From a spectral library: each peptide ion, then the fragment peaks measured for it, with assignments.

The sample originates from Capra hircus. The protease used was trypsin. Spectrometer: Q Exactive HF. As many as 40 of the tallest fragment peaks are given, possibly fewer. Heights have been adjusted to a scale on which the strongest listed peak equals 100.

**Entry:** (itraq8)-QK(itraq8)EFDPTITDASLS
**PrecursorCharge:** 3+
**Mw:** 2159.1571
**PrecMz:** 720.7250
peak|m/z|RelativeIntensity|ion
1|141.104|8|
2|145.100|4|
3|147.108|10|
4|159.077|4|int AS
5|171.113|4|int PT-CO
6|173.129|13|
7|181.097|5|int PT-H2O
8|199.107|5|int PT
9|201.124|7|y2-H2O+
10|201.183|19|
11|203.183|6|
12|217.082|9|int TD
13|219.135|6|y2+
14|219.193|16|
15|221.194|5|
16|256.094|4|
17|305.211|5|intact tag
18|323.221|9|
19|357.140|4|
20|433.276|15|b1+
21|497.808|16|b3++
22|557.345|5|
23|571.344|11|b4++
24|620.351|4|b5-NH3++
25|628.356|5|
26|628.857|100|b5++
27|656.386|6|
28|677.384|5|b6++
29|705.896|7|
30|706.908|5|
31|713.910|4|
32|718.901|24|b7-H2O++
33|727.907|16|b7++
34|824.445|4|int K(itraq8)EFD
35|892.489|4|b10++
36|952.501|10|
37|1007.567|5|
38|1038.522|7|
39|1108.605|4|
40|1256.703|9|b5+
P(correct): 0.99

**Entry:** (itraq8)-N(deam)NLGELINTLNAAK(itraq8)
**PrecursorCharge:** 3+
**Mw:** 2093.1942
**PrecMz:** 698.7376
peak|m/z|RelativeIntensity|ion
1|102.055|11|imm. E
2|141.091|9|
3|145.100|11|
4|147.109|15|
5|186.087|5|int NA
6|187.071|11|int GE
7|187.144|6|
8|188.104|5|int NT-CO
9|198.087|14|int NT-H2O
10|199.180|5|
11|201.182|18|
12|203.184|14|
13|205.190|8|
14|216.098|16|int NT
15|219.192|19|
16|221.194|12|
17|223.201|7|
18|228.134|11|int NL
19|305.208|12|intact tag
20|311.171|7|int INT-H2O
21|324.185|6|
22|329.182|5|int INT
23|352.695|8|
24|417.217|7|
25|420.235|46|b1+
26|451.314|36|y1+
27|522.351|35|y2+
28|534.279|26|b2+
29|593.388|18|y3+
30|629.346|6|b3-H2O+
31|647.363|18|b3+
32|690.410|6|y4-NH3+
33|704.384|21|b4+
34|707.431|29|y4+
35|805.427|9|a5+
36|820.518|7|y5+
37|833.426|100|b5+
38|918.516|10|a6+
39|946.510|61|b6+
40|1059.597|14|b7+
P(correct): 0.95

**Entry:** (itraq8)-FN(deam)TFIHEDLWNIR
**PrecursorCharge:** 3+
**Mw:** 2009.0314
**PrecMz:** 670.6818
peak|m/z|RelativeIntensity|ion
1|110.071|100|imm. H
2|110.081|5|
3|141.093|5|
4|145.101|6|
5|147.109|7|
6|159.092|10|imm. W
7|163.112|7|
8|166.061|6|
9|171.078|5|
10|175.119|23|y1+
11|201.182|8|
12|203.184|7|
13|219.190|6|
14|221.129|5|
15|227.423|17|
16|239.114|8|int HE-CO
17|267.110|6|int HE
18|288.203|5|y2+
19|305.208|6|
20|382.137|9|int HED
21|385.222|7|y3-NH3+
22|424.283|7|a1+
23|452.276|18|b1+
24|495.220|6|int IHED
25|541.772|6|y8++
26|567.303|28|b2+
27|588.330|9|y4+
28|640.359|5|a3+
29|650.347|11|b3-H2O+
30|655.320|5|b8++
31|668.353|22|b3+
32|701.406|28|y5+
33|787.428|8|a4+
34|797.411|8|b4-H2O+
35|815.419|19|b4+
36|816.430|23|y6+
37|927.475|5|y7-H2O+
38|928.506|10|b5+
39|945.480|33|y7+
40|1082.535|20|y8+
P(correct): 0.99